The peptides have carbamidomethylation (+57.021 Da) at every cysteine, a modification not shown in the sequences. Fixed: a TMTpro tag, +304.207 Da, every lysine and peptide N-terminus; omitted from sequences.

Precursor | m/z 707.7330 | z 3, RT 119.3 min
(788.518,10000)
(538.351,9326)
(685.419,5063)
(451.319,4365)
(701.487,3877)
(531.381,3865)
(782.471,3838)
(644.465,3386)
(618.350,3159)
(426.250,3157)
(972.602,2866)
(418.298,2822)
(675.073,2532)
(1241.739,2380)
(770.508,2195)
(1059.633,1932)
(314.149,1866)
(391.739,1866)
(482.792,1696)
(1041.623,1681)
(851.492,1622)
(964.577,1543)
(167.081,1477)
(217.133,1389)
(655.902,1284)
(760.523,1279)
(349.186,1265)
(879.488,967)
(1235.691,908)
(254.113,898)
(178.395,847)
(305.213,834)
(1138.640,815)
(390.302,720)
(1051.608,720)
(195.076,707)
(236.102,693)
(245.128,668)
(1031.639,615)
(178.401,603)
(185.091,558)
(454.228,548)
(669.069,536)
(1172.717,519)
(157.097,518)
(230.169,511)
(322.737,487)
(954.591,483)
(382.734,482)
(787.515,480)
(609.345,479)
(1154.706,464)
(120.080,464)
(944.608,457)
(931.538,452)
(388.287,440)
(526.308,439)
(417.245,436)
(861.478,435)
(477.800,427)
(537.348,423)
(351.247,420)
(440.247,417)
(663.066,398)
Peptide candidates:
* LLLGSPSSLS(+79.97)PFSK - very strong, 99%
PTMs: phosphorylation on S10
Molecular formula: C82[13C]14H160N17[15N]4O29P
Precursor mass error: -0.4 ppm
Bonds covered: 12 of 13
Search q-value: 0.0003
From protein: BCL11 transcription factor A (BCL11A, Q9H165)
Taxon: Homo sapiens
Fragment annotation:
120.080 F immonium
157.097 internal SP-CO
167.081 internal SP-H2O
185.091 internal SP
217.133 internal PF-CO
245.128 internal PF
305.213 intact tag
382.734 y4-H2O++
390.302 a1
391.739 y4++
418.298 b1
426.250 y5-H3PO4++
451.319 y1
482.792 y6-H3PO4++
526.308 y7-H3PO4++
531.381 b2
538.351 y2
618.350 y9-H3PO4++
644.465 b3
675.073 parent-H3PO4+++
685.419 y3
701.487 b4
760.523 a5
770.508 b5-H2O
782.471 y4
788.518 b5
851.492 y5-H3PO4
944.608 a7
954.591 b7-H2O
964.577 y6-H3PO4
972.602 b7
1031.639 a8
1041.623 b8-H2O
1051.608 y7-H3PO4
1059.633 b8
1138.640 y8-H3PO4
1154.706 b9-H2O
1172.717 b9
1235.691 y9-H3PO4
1241.739 b10-H3PO4

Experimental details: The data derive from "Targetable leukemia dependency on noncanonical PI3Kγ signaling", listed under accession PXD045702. The analysed material came from Homo sapiens. The study examines the dependency of acute leukemia cells on noncanonical PI3Kγ signaling, including PAK1 as a substrate, and the effects of the PI3Kγ inhibitor eganelisib. These runs are two injections of one TMTpro-18plex multiplexed phosphopeptide-enriched sample, so the conditions are mixed within each run. Conditions of this sample: extract: phosphopeptide enrichment (Fe-NTA). Protease used: trypsin. Acquisition details: instrument Orbitrap Fusion Lumos, fragmentation HCD.